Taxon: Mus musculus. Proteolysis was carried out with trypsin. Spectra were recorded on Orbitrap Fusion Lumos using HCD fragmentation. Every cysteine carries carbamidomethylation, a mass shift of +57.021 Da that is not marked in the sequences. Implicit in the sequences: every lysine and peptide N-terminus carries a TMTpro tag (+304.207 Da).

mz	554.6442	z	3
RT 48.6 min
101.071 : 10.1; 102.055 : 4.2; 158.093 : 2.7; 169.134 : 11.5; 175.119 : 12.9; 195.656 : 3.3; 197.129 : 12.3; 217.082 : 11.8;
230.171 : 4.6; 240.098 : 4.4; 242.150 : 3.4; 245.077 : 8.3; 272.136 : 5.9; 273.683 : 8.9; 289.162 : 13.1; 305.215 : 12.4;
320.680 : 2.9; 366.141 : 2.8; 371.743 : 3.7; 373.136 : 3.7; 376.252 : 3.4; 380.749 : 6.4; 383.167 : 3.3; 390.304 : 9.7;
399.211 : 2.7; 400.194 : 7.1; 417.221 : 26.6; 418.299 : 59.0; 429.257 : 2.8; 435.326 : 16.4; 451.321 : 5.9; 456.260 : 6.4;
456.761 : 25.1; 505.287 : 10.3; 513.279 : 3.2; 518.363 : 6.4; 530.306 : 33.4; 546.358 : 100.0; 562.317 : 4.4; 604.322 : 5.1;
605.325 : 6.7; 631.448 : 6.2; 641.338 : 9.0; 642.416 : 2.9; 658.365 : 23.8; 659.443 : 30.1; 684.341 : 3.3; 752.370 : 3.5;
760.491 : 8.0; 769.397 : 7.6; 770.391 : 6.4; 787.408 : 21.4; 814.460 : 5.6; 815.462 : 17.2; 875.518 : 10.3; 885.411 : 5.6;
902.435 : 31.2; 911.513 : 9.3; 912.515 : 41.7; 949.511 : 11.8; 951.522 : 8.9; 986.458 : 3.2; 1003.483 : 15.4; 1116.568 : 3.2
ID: LQLTDEQLQNR
How sure: very high, 99%
Formula: C64[13C]7H121N19[15N]2O24
Calculated monoisotopic mass: 1660.9069 Da
Precursor error: +2.3 ppm
Explained intensity: 67%
Backbone bonds with an ion: 10 of 10
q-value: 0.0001
Protein match: von Willebrand factor A domain-containing protein 8 (Vwa8, Q8CC88)
Residues: 556-566
Species: Mus musculus
Fragment matches:
ion	m/z
b(2)	546.36
b(1)	418.30
y(4)	530.31
y(7)	902.44
b(3)	659.44
y(3)	417.22
y(5)	658.37
y(6)	787.41
y(8)	1003.48
y(2)	289.16
y(1)	175.12
tag ion	305.22
int(TD)	217.08
b(5)	875.52
Q immonium	101.07
a(1)	390.30
y(5)-NH3	641.34
int(DE)	245.08
b(4)	760.49
y(6)-H2O	769.40
y(3)-NH3	400.19
a(2)	518.36
a(3)	631.45
y(2)-NH3	272.14
y(7)-NH3	885.41
E immonium	102.06
int(DEQ)	373.14
int(QL)	242.15
y(8)-NH3	986.46
y(4)-NH3	513.28
y(9)	1116.57
b(3)-NH3	642.42
y(1)-NH3	158.09
y(3)-H2O	399.21